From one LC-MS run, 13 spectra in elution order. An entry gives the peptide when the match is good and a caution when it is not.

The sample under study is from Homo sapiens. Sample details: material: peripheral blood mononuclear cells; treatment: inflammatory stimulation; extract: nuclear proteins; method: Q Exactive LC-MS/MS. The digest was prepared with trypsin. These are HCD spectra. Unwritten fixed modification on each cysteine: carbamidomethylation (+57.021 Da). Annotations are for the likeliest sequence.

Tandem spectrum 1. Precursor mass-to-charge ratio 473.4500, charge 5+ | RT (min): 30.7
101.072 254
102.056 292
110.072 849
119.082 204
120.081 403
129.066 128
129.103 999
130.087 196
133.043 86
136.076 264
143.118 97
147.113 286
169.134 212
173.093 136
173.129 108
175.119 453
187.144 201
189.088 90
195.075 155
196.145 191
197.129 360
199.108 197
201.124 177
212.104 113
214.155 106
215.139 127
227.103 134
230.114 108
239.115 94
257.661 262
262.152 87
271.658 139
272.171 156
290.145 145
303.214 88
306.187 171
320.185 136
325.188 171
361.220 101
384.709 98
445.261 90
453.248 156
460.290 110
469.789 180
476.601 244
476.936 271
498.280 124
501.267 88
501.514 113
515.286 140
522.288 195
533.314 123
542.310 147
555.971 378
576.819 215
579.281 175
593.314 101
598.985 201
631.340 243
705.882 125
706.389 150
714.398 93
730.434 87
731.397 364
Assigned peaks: 175.119 y1+ | 272.171 y2+ | 714.398 y13++ | 476.601 y13+++ | 522.288 y14+++ | 555.971 y15+++ | 598.985 y16+++ | 631.340 y17+++ | 579.281 b16+++ | 498.280 y4-NH3+ | 306.187 y5-NH3++ | 705.882 y13-NH3++ | 325.188 b3-H2O+ | 101.072 a1+ | 214.155 a2+ | 102.056 immonium E | 110.072 immonium H | 120.081 immonium F | 476.936 y13+++ 13C | 706.389 y13-NH3++ 13C
Best hit: QLTQ[Deamidated]PETHFGREPAAAISRPR
Confidence: likely, 65%
Other candidates: Q[Deamidated]LTQPETHFGREPAAAISRPR (long shot, 15%); QLTQPETHFGREPAAAISRPR as its M+1 isotope (long shot, 10%)
Species: Homo sapiens

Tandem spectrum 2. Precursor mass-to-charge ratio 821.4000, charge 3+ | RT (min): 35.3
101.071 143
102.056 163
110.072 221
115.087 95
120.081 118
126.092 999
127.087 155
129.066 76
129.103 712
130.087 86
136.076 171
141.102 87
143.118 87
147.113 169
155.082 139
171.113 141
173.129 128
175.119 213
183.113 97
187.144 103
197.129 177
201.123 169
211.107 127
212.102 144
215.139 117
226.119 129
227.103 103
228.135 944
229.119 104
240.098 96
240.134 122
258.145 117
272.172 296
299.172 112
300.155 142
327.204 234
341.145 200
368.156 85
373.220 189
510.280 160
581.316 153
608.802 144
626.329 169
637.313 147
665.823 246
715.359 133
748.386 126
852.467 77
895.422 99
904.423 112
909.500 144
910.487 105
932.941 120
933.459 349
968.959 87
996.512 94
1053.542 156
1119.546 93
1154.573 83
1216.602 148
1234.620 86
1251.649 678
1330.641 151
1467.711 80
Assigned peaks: 175.119 y1+ | 272.172 y2+ | 373.220 y3+ | 510.280 y4+ | 581.316 y5+ | 852.467 y8+ | 909.500 y9+ | 996.512 y10+ | 1053.542 y11+ | 1154.573 y12+ | 1251.649 y13+ | 626.329 y13++ | 1467.711 y15+ | 904.423 y19++ | 932.941 y20++ | 228.135 b2+ | 327.204 b3+ | 1234.620 y13-NH3+ | 895.422 y19-H2O++ | 211.107 b2-NH3+ | 212.102 GPG internal | 226.119 AGP internal | 300.155 VEA internal | 341.145 PGGE internal | 102.056 immonium E | 110.072 immonium H
Best hit: [Acetyl]-GKVEAAGPGGESEPTGSGGTLAHTPR
Confidence: near certain, 99%
Other candidates: none
Modifications: acetylation on the N-terminus
Elemental formula: C102H164N32O39
Explained intensity: 45%
Species: Homo sapiens
Order not fixed by the main ion series: G1-K2, E4-A6, P8-E11, S12-E13, G19-L21

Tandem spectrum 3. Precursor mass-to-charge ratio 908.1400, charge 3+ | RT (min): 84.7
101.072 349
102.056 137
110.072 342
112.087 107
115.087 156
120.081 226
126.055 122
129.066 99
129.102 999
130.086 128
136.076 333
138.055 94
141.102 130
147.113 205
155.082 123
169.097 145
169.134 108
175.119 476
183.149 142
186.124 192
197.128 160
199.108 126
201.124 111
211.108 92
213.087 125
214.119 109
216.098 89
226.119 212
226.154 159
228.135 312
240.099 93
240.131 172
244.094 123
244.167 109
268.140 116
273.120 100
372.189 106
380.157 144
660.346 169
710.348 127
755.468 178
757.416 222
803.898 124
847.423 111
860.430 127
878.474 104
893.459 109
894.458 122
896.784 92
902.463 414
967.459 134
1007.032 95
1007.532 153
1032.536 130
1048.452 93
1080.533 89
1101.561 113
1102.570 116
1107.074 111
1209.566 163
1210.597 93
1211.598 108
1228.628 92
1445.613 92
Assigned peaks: 175.119 y1+ | 660.346 y6+ | 860.430 y8+ | 1101.561 y10+ | 757.416 y13++ | 878.474 y15++ | 1007.032 y17++ | 1107.074 y19++ | 268.140 b2+ | 710.348 b6+ | 967.459 b8+ | 1080.533 b9+ | 1209.566 b10+ | 1210.597 b21++ | 380.157 b3-NH3+ | 1102.570 b19-NH3++ | 902.463 precursor-NH3+++ | 101.072 immonium Q | 102.056 immonium E | 112.087 immonium R-NH3 | 1007.532 y17++ 13C
Best hit: [Gln->pyro-Glu]-QRELAEQELEKQRQLAEGTAQQR
Confidence: very likely, 90%
Other candidates: none
Modifications: cyclisation to pyroglutamate on the N-terminus
Elemental formula: C112H188N38O41
Explained intensity: 34%
Species: Homo sapiens
Order not fixed by the main ion series: Q1-R2, E3-L4, A5-E6, Q7-E8, K11-R13, Q14-L15, A16-E17, G18-Q21

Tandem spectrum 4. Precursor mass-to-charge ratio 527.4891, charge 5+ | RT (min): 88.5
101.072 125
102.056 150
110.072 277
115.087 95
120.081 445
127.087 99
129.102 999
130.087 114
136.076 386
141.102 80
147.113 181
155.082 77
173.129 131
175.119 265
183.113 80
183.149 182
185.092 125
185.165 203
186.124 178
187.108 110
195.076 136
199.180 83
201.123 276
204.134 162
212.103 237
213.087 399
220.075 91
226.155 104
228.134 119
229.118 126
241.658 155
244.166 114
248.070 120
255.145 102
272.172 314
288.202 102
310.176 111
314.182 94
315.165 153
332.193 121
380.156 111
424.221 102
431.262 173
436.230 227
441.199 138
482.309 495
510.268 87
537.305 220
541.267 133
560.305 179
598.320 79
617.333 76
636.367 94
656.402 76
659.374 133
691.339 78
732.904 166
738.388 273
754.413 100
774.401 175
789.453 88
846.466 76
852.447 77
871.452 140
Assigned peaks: 147.113 y1+ | 204.134 y2+ | 332.193 y3+ | 431.262 y4+ | 560.305 y5+ | 659.374 y6+ | 774.401 y7+ | 871.452 y8+ | 436.230 y8++ | 186.124 b2+ | 754.413 b7+ | 732.904 b14++ | 789.453 b15++ | 846.466 b16++ | 129.102 y1-H2O+ | 130.087 y1-NH3+ | 187.108 y2-NH3+ | 314.182 y3-H2O+ | 315.165 y3-NH3+ | 441.199 PDID internal | 101.072 immonium Q | 102.056 immonium E
Best hit: GKKPDIDITGPKVDINAPDVEVQGK
Confidence: near certain, 99%
Other candidates: none
Modifications: none
Elemental formula: C115H193N31O39
Explained intensity: 36%
Species: Homo sapiens
Order not fixed by the main ion series: G1-K2, K3-D7, I8-D14

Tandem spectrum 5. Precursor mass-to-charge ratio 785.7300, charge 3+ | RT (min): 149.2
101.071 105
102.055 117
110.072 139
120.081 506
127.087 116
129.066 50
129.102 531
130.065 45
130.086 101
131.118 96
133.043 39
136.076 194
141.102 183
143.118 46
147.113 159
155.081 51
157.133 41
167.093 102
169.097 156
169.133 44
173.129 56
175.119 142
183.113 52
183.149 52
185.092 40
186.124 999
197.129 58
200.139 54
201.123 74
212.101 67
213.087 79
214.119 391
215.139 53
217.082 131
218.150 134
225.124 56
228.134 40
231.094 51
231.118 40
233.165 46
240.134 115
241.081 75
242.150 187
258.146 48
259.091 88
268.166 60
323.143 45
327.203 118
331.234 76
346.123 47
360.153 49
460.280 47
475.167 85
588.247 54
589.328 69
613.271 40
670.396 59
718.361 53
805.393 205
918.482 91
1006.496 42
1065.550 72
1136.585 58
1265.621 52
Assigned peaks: 147.113 y1+ | 218.150 y2+ | 331.234 y3+ | 460.280 y4+ | 718.361 y6+ | 805.393 y7+ | 918.482 y8+ | 1065.550 y9+ | 1136.585 y10+ | 1265.621 y11+ | 214.119 b2+ | 327.203 b3+ | 129.102 y1-H2O+ | 130.086 y1-NH3+ | 200.139 y2-H2O+ | 201.123 y2-NH3+ | 186.124 a2+ | 217.082 SE internal | 240.134 EK-H2O internal | 241.081 EE-H2O internal | 242.150 LQ internal | 258.146 EK internal | 259.091 EE internal | 346.123 SEE internal | 475.167 SEEE internal | 101.071 immonium Q | 102.055 immonium E | 120.081 immonium F
Best hit: NVLQFTEEKEAFISEEEIAK as its M+1 isotope
Confidence: very likely, 90%
Other candidates: none
Modifications: none
Elemental formula: C105H164N24O37
Explained intensity: 65%
Species: Homo sapiens
Order not fixed by the main ion series: N1-V2, Q4-K9

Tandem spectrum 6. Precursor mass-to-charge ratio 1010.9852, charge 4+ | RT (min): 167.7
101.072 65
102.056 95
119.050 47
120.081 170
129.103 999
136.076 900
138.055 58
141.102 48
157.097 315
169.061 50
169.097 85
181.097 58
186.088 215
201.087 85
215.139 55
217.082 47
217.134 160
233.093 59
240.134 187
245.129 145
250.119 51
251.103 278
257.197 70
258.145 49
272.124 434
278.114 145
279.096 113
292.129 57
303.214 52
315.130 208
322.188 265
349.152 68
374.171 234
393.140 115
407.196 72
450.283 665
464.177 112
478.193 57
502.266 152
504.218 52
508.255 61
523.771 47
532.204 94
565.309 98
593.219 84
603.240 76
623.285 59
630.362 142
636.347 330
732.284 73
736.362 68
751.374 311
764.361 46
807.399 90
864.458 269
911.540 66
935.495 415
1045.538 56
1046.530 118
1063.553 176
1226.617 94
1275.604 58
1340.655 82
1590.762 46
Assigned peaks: 303.214 y2+ | 450.283 y3+ | 565.309 y4+ | 636.347 y5+ | 751.374 y6+ | 864.458 y7+ | 935.495 y8+ | 1063.553 y9+ | 1226.617 y10+ | 1340.655 y11+ | 1275.604 y22++ | 157.097 b2+ | 272.124 b3+ | 217.134 y3-NH3++ | 1045.538 y9-H2O+ | 1046.530 y9-NH3+ | 523.771 y9-NH3++ | 532.204 b5-NH3+ | 603.240 b6-NH3+ | 732.284 b7-NH3+ | 129.103 a2+ | 141.102 PA-CO internal | 169.097 PA internal | 186.088 NA internal | 201.087 AE internal | 217.082 DT internal | 240.134 EK-H2O internal | 245.129 PF internal | 250.119 YN-CO internal | 251.103 DY-CO internal | 257.197 KK internal | 258.145 EK internal | 278.114 YN internal | 279.096 DY internal | 292.129 YQ internal | 315.130 NAE internal | 349.152 YNA internal | 374.171 PFE internal | 393.140 DYN internal | 464.177 DYNA internal | 478.193 YNAE internal | 502.266 PFEK internal | 630.362 PFEKK internal | 101.072 immonium Q | 102.056 immonium E | 120.081 immonium F | 136.076 immonium Y
Best hit: GVDYNAEIPFEKKPALGFYDTSEENYQALDADFRK
Confidence: very likely, 90%
Other candidates: none
Modifications: none
Elemental formula: C183H266N44O60
Explained intensity: 88%
Species: Homo sapiens
Order not fixed by the main ion series: G1-V2, Y4-K13, P14-E24, R34-K35

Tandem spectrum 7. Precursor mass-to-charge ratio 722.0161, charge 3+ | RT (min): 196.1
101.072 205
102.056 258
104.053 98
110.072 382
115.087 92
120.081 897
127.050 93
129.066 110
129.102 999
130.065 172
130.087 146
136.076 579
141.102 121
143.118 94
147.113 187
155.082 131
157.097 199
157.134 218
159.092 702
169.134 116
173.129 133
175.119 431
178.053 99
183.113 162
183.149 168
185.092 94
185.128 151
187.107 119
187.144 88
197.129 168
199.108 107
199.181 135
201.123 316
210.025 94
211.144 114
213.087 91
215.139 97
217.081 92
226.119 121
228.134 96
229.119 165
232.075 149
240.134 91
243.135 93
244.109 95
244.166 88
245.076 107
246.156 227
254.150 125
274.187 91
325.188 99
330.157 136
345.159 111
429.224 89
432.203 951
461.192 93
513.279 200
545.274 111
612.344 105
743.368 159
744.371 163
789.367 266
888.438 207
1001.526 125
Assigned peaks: 175.119 y1+ | 432.203 y3+ | 789.367 y6+ | 888.438 y7+ | 1001.526 y8+ | 157.097 b2+ | 744.371 y12-H2O++ | 129.102 a2+ | 157.134 AL-CO internal | 185.092 DP-CO internal | 185.128 AL internal | 201.123 LD-CO internal | 213.087 DP internal | 217.081 DE-CO internal | 229.119 LD internal | 244.109 GW internal | 245.076 DE internal | 102.056 immonium E | 104.053 immonium M | 120.081 immonium F | 159.092 immonium W
Best hit: VGGGWMALDEFLVKNDPCR
Confidence: very likely, 90%
Other candidates: none
Modifications: only the fixed ones
Elemental formula: C95H146N26O28S2
Explained intensity: 52%
Order not fixed by the main ion series: V1-G2, G3-F11, K14-D16, P17-C18

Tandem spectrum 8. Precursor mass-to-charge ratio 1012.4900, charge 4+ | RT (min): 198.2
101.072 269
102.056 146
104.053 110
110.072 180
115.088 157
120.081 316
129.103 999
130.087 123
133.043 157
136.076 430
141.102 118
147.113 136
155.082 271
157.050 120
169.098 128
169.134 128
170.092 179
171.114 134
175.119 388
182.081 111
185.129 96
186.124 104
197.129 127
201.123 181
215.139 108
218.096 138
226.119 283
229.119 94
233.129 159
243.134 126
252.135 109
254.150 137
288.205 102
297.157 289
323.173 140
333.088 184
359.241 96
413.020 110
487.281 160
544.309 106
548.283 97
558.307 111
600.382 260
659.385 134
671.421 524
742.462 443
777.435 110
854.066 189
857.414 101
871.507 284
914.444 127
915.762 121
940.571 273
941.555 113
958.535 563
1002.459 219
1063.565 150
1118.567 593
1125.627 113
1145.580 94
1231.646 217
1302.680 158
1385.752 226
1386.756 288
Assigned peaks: 175.119 y1+ | 288.205 y2+ | 359.241 y3+ | 600.382 y5+ | 671.421 y6+ | 742.462 y7+ | 871.507 y8+ | 958.535 y9+ | 1118.567 y10+ | 1231.646 y11+ | 1302.680 y12+ | 558.307 b5+ | 1002.459 b9+ | 915.762 b26+++ | 218.096 a2+ | 101.072 immonium Q | 102.056 immonium E | 104.053 immonium M | 110.072 immonium H | 133.043 immonium C(cam)
Best hit: NMKLADDVDLEQVAN[Deamidated]ETHGHVGADLAALCSEAALQAIR
Confidence: toss-up, 45%
Other candidates: NMKLADDVDLEQ[Deamidated]VANETHGHVGADLAALCSEAALQAIR (long shot, 25%); NMKLADDVDLEQVANETHGHVGADLAALCSEAALQAIR as its M+1 isotope (long shot, 20%)
Species: Homo sapiens

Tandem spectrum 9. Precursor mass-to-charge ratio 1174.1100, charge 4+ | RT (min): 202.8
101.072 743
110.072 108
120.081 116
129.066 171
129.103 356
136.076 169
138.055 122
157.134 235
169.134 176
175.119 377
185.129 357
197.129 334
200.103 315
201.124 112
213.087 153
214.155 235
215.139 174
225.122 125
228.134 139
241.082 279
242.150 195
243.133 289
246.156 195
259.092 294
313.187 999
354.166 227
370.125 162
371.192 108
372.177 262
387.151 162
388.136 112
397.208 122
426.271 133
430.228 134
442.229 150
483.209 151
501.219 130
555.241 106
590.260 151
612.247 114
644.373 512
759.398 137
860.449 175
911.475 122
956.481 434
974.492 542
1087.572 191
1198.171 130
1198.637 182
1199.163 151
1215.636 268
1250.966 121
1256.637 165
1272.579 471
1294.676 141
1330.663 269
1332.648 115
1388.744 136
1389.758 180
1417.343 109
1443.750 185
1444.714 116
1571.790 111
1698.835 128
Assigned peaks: 175.119 y1+ | 644.373 y5+ | 759.398 y6+ | 860.449 y7+ | 974.492 y8+ | 1087.572 y9+ | 1215.636 y10+ | 1330.663 y11+ | 1443.750 y12+ | 1571.790 y13+ | 1198.171 y20++ | 185.129 b2+ | 313.187 b3+ | 426.271 b4+ | 956.481 y8-H2O+ | 157.134 a2+ | 354.166 LEE-H2O internal | 370.125 EEE-H2O internal | 371.192 QLE internal | 372.177 LEE internal | 387.151 EEQ internal | 388.136 EEE internal | 442.229 AQLE internal | 501.219 LEEE internal | 101.072 immonium Q
Best hit: IAQLEEELEEEQGNTELINDRLKKANLQIDQINTDLNLER as its M+1 isotope
Confidence: very likely, 85%
Other candidates: none
Modifications: none
Elemental formula: C198H331N57O74
Explained intensity: 50%
Species: Homo sapiens
Order not fixed by the main ion series: I1-A2, E5-D20, R21-L27, L36-E39

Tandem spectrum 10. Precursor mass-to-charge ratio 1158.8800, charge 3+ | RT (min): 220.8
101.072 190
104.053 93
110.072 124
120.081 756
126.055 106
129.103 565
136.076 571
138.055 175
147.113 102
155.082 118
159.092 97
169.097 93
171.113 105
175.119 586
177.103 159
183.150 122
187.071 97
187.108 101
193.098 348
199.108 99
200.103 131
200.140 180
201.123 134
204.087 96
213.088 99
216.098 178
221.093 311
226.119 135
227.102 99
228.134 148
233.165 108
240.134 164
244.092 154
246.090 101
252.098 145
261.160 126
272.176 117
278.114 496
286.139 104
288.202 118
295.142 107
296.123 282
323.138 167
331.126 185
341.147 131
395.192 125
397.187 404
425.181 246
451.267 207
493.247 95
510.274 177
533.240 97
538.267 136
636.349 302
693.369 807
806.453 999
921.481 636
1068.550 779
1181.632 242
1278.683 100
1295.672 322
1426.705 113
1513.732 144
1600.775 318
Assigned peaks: 175.119 y1+ | 288.202 y2+ | 451.267 y3+ | 636.349 y5+ | 693.369 y6+ | 806.453 y7+ | 921.481 y8+ | 1068.550 y9+ | 1181.632 y10+ | 1295.672 y11+ | 1426.705 y12+ | 1600.775 y14+ | 221.093 b2+ | 278.114 b3+ | 425.181 b4+ | 538.267 b5+ | 193.098 a2+ | 397.187 a4+ | 510.274 a5+ | 169.097 VS-H2O internal | 171.113 AV internal | 187.071 DA internal | 187.108 VS internal | 200.103 AQ internal | 200.140 KA internal | 216.098 QS internal | 228.134 NL internal | 233.165 FI-CO internal | 244.092 QD internal | 246.090 MN internal | 261.160 FI internal | 286.139 DAV internal | 331.126 SQD internal | 101.072 immonium Q | 104.053 immonium M | 120.081 immonium F | 136.076 immonium Y
Best hit: GYGFIEYEKAQSSQDAVSSMNLFDLGGQYLR as its M+1 isotope
Confidence: toss-up, 50%
Other candidates: GYGFIEYEKAQ[Deamidated]SSQDAVSSMNLFDLGGQYLR (long shot, 20%); GYGFIEYEKAQSSQ[Deamidated]DAVSSMNLFDLGGQYLR (long shot, 15%)
Species: Homo sapiens

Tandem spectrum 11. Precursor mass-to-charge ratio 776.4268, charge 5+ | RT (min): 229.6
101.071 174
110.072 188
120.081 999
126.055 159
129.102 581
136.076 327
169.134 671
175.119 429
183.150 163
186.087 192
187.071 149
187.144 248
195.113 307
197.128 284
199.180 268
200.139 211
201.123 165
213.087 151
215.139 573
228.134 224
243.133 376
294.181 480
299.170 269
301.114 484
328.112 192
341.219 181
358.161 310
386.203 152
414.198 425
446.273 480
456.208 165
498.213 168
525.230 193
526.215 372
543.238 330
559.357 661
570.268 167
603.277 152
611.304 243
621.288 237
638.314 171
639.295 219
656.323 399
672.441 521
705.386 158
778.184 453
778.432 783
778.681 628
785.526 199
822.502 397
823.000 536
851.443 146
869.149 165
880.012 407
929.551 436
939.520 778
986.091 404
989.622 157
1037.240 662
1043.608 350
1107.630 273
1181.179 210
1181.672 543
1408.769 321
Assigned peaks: 175.119 y1+ | 446.273 y4+ | 559.357 y5+ | 672.441 y6+ | 785.526 y7+ | 989.622 y9+ | 822.502 y15++ | 880.012 y16++ | 929.551 y17++ | 986.091 y18++ | 1043.608 y19++ | 1107.630 y20++ | 1181.179 y21++ | 1408.769 y25++ | 939.520 y25+++ | 1037.240 y28+++ | 243.133 b2+ | 358.161 b3+ | 543.238 b5+ | 656.323 b6+ | 525.230 b5-H2O+ | 526.215 b5-NH3+ | 638.314 b6-H2O+ | 639.295 b6-NH3+ | 215.139 a2+ | 169.134 PV-CO internal | 186.087 AN internal | 187.071 DA internal | 195.113 PP internal | 197.128 PV internal | 200.139 NL-CO internal | 201.123 SL internal | 213.087 PD internal | 228.134 NL internal | 294.181 PPV internal | 299.170 ANL internal | 301.114 DAN internal | 328.112 PDD internal | 341.219 NLI internal | 386.203 AEKG internal | 414.198 DANL internal | 456.208 PDDK internal | 603.277 PDDKF internal | 621.288 PPVPDD internal | 101.071 immonium Q | 120.081 immonium F | 823.000 y15++ 13C | 1181.672 y21++ 13C
Best hit: IEDANLIPPVPDDKFQDLVDAVRAEKGFLLLASLR
Confidence: near certain, 99%
Other candidates: none
Modifications: none
Elemental formula: C176H285N45O53
Explained intensity: 78%
Species: Homo sapiens
Order not fixed by the main ion series: I1-E2, A4-N5, P8-V10, P11-K14, A21-K26, G27-F28, A32-L34

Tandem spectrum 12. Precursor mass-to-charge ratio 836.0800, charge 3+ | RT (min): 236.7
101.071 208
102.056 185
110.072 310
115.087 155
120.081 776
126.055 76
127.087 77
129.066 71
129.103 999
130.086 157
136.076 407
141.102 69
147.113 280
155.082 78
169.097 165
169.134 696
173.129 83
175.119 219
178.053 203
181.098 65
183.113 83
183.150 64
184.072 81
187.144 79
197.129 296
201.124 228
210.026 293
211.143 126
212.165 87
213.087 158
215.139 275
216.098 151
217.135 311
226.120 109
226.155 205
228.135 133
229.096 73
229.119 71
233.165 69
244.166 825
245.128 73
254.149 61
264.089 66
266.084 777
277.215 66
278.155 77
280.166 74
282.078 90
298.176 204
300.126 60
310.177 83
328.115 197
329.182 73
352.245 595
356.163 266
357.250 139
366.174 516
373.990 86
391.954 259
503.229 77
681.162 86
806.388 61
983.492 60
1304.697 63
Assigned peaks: 147.113 y1+ | 244.166 y2+ | 357.250 y3+ | 328.115 b3+ | 129.103 y1-H2O+ | 130.086 y1-NH3+ | 226.155 y2-H2O+ | 280.166 PVT-H2O internal | 298.176 PVT internal | 329.182 TNL internal | 102.056 immonium E | 120.081 immonium F | 136.076 immonium Y
Best hit: DDPVTNLNN[Deamidated]AFEVAEKYLDIPK
Confidence: long shot, 20%
Other candidates: DDPVTNLN[Deamidated]NAFEVAEKYLDIPK (long shot, 20%); DDPVTN[Deamidated]LNNAFEVAEKYLDIPK (long shot, 15%)
The site of the modification is ambiguous.

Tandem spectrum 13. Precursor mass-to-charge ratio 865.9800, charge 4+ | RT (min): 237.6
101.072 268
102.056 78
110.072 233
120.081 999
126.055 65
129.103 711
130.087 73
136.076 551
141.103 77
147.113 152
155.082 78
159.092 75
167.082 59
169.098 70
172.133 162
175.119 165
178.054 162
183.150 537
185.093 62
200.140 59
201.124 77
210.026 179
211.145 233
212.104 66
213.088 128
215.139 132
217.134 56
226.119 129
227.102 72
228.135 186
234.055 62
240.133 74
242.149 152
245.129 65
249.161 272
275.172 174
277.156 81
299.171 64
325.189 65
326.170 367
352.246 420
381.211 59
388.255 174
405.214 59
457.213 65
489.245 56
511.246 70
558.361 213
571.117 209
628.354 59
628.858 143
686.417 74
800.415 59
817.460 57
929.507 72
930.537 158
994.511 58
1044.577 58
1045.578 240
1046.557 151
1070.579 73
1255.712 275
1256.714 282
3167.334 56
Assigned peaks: 147.113 y1+ | 275.172 y3+ | 388.255 y4+ | 558.361 y6+ | 686.417 y7+ | 930.537 y9+ | 1045.578 y10+ | 1255.712 y12+ | 628.354 y12++ | 277.156 b2+ | 405.214 b3+ | 129.103 y1-H2O+ | 130.087 y1-NH3+ | 200.140 y2-H2O+ | 201.124 y2-NH3+ | 249.161 a2+ | 242.149 IGA internal | 299.171 LQG internal | 326.170 PID internal | 457.213 PIDM internal | 101.072 immonium Q | 102.056 immonium E | 120.081 immonium F | 136.076 immonium Y | 1256.714 y12+ 13C
Best hit: YLQTLTTIAAEKN[Deamidated]STIVFPLPIDMLQGIIGAK
Confidence: likely, 80%
Other candidates: none